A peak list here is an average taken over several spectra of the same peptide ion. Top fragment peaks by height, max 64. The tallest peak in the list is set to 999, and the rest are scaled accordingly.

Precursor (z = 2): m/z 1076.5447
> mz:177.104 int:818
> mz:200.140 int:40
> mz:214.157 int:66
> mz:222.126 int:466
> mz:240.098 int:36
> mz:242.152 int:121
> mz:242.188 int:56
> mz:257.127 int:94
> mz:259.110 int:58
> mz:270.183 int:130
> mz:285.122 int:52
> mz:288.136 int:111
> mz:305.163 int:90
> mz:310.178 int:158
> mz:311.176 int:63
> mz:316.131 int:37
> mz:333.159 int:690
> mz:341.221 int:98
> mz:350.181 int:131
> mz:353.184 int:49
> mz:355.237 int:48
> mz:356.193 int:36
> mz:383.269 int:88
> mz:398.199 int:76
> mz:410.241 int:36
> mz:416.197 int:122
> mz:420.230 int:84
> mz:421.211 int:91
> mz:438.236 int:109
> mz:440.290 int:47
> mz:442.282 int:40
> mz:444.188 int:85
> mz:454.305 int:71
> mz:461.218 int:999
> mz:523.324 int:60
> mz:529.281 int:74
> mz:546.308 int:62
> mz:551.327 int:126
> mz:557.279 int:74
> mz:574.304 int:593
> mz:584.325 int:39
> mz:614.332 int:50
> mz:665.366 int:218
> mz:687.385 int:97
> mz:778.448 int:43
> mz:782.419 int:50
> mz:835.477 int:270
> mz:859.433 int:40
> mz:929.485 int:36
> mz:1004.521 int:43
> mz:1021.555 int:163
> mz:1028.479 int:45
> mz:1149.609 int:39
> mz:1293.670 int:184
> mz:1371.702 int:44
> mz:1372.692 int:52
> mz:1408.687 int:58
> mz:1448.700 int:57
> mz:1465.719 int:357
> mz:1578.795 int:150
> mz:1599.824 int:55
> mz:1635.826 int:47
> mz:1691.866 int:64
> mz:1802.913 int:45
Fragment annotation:
ion	m/z
y2	310.178
y3	438.236
y4	551.327
y5	665.366
y6	778.448
y7	835.477
y8	1021.555
y9	1149.609
y11	1293.670
y12	1408.687
y13	1465.719
y14	1578.795
y15	1691.866
b2	333.159
b3	461.218
b4	574.304
b5	687.385
b7	859.433
y3-H2O	420.230
y3-NH3	421.211
y8-NH3	1004.521
y13-NH3	1448.700
y16-NH3	1802.913
b2-NH3	316.131
b3-NH3	444.188
b4-NH3	557.279
a1	177.104
a2	305.163
a4	546.308
int(QL-CO)	214.157
int(QL)	242.152
int(QQ)	257.127
int(LNL)	341.221
int(QLL)	355.237
int(NLQ)	356.193
y2 M+1	311.176
Call: (cam)-FQQLLGDGSQWGLNLQYK
Certainty: 99%
Modifications: carbamidomethylation on the N-terminus
Molecular formula: C98H146N26O29
Calculated mass: 2151.0749 Da
From protein: Glucose-1-phosphate thymidylyltransferase 1 (rfbA, P37744)
Taxon: Escherichia coli

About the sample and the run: Source species: Escherichia coli. Fragmentation | HCD.